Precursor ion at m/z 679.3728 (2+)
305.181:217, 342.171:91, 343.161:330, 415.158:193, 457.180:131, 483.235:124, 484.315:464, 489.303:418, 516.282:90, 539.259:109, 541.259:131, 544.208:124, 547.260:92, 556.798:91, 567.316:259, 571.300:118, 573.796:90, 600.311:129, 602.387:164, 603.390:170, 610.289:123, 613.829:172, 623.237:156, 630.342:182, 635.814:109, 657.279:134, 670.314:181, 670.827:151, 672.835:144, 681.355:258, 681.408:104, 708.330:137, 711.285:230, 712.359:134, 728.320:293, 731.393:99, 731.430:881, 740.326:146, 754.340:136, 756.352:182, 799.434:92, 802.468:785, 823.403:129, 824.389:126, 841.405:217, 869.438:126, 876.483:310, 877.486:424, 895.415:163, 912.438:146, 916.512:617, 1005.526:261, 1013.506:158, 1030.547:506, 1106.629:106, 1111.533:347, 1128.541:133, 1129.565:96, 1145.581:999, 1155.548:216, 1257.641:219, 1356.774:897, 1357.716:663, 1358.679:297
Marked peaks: y3 +ASK (305.181), y5 +AL (489.303), y6 +I (602.387), y7 +E (731.430), y8 +A (802.468), y9 +N (916.512), y10 +N (1030.547), y11 +D (1145.581), b7 (756.352), b8 +I (869.438), b6-17 (610.289), int(LDN) (343.161), int(DNNA) (415.158)
Best hit: VLDNNAEIALASK (confidence 99%)
Modifications: none
Theoretical neutral mass: 1356.7249 Da
Precursor mass error: +4.5 ppm
Explained intensity: 36%
Cleavages seen: 8 of 12

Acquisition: Derived from Adineta vaga. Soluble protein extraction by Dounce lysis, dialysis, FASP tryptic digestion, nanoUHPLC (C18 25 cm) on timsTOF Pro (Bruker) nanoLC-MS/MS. Experimental condition: material: whole animal soluble protein extract. The sample was digested using trypsin. What were the spectra measured on? timsTOF Pro.